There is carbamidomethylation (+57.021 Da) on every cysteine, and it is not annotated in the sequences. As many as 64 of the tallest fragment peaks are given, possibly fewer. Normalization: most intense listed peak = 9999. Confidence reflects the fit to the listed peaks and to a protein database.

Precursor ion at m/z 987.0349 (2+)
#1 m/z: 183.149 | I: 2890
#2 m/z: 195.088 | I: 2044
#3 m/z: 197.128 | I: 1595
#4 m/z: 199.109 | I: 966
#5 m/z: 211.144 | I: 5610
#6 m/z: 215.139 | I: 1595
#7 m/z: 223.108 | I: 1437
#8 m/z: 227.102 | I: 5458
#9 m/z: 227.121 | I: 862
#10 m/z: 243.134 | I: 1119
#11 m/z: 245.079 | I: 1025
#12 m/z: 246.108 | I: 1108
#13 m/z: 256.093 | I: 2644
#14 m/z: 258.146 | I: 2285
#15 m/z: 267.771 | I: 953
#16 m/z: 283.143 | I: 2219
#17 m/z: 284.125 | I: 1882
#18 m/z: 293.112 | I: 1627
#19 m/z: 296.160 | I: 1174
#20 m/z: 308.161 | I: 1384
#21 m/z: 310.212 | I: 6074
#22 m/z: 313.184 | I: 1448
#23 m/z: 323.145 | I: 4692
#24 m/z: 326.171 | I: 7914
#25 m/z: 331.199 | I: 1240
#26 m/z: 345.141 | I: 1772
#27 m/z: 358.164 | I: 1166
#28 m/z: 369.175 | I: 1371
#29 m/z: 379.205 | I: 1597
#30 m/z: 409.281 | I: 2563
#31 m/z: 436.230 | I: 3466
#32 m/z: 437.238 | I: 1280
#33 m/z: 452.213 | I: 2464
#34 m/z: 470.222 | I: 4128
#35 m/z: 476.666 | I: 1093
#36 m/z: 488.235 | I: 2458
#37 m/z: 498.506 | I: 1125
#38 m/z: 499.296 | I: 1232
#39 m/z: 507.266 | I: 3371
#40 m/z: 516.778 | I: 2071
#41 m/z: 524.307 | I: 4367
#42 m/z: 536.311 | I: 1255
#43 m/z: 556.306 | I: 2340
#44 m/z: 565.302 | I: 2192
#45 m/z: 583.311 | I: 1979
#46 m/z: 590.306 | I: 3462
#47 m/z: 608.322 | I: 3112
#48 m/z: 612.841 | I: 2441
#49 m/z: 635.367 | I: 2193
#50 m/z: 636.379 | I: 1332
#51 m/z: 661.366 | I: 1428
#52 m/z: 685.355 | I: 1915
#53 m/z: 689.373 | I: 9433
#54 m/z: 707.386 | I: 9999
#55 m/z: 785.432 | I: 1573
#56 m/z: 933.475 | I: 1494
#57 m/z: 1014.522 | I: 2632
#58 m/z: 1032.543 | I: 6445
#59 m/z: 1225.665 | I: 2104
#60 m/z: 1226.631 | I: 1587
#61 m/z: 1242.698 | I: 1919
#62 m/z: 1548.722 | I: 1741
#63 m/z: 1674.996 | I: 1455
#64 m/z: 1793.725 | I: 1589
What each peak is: y4 331.199 | b2 195.088 | b3 323.145 | b4 436.230 | b5 507.266 | b6 608.322 | b7 707.386 | b9 933.475 | b10 1032.543 | b10++ 516.778 | b11++ 565.302 | b12 1242.698 | y4-H2O 313.184 | b6-H2O 590.306 | b7-H2O 689.373 | b10-H2O 1014.522 | b11-H2O++ 556.306 | b12-NH3 1225.665 | b12-H2O++ 612.841 | internal-VPE-H2O 308.161 | internal-VPL 310.212 | internal-VPE 326.171 | internal-DSAA 345.141 | internal-VPLV 409.281 | internal-PLVVD 524.307 | internal-PEVPL 536.311
Potential peptides: {"GHQIATVPEVPLVVDSAAVA": 0.99}
Modifications: none
Formula: C88H145N23O28
Mass error: -3.9 ppm
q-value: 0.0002
Taxon: Madurella mycetomatis
Precursor neutral mass: 1972.055 Da
Termini: one end was not made by the enzyme
Residues the ladder does not order: G1-H2, P8-E9, V13-S16, A17-A20

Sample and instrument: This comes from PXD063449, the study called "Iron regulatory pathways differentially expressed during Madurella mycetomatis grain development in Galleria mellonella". Taxonomy: Madurella mycetomatis. The sample: strain: MM55; material: mycelia; treatment: iron limitation; time: 7 days; medium: iron-deplete yeast nitrogen base with glucose and glutamine, pH 6.5; extract: SDS lysate, FASP tryptic digest. Digestion protease: trypsin. The instrument was Q Exactive, and the fragmentation method was HCD.